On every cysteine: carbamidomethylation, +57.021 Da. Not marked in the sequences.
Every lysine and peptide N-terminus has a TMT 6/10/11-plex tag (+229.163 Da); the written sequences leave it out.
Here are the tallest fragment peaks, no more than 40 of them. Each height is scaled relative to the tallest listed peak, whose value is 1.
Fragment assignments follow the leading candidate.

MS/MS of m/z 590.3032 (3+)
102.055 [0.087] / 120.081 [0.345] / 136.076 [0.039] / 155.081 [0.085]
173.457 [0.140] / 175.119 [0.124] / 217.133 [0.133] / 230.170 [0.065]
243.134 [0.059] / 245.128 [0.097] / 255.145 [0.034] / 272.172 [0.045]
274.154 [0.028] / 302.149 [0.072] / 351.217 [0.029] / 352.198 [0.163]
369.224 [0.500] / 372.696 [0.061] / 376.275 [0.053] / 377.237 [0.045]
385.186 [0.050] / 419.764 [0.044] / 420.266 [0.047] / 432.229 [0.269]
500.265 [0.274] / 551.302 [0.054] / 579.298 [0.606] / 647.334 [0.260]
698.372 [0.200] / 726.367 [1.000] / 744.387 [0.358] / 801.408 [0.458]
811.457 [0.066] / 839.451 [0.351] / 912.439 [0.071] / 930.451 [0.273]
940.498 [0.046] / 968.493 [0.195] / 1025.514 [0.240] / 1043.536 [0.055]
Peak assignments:
y1	175.119
y2	272.172
y3	369.224
y4	500.265
y5	647.334
y6	744.387
y6++	372.696
y7	801.408
y8	930.451
y9	1043.536
b2	432.229
b3	579.298
b4	726.367
b5	839.451
b6	968.493
b7	1025.514
y2-NH3	255.145
y3-H2O	351.217
y3-NH3	352.198
y8-H2O	912.439
a3	551.302
a4	698.372
a5	811.457
a6	940.498
internal-GP	155.081
internal-PF-CO	217.133
internal-LE	243.134
internal-PF	245.128
internal-GPF	302.149
immonium E	102.055
immonium F	120.081
cleaved tag	230.170
Peptide call: SDFFLEGPFMPPR, confident, 99%
Modifications: only the fixed ones; Mass error: +1.2 ppm; Bond coverage: 11 of 12; Source protein: Eukaryotic translation initiation factor 4 gamma 2 (EIF4G2, P78344); Species: Homo sapiens; Order not fixed by the main ion series: S1-D2

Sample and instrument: The sample originates from Homo sapiens. Recorded for this sample: material: sperm from semen; clinical group: normal. The proteins underwent trypsin digestion. Precursors were fragmented using HCD; instrument: Orbitrap Fusion.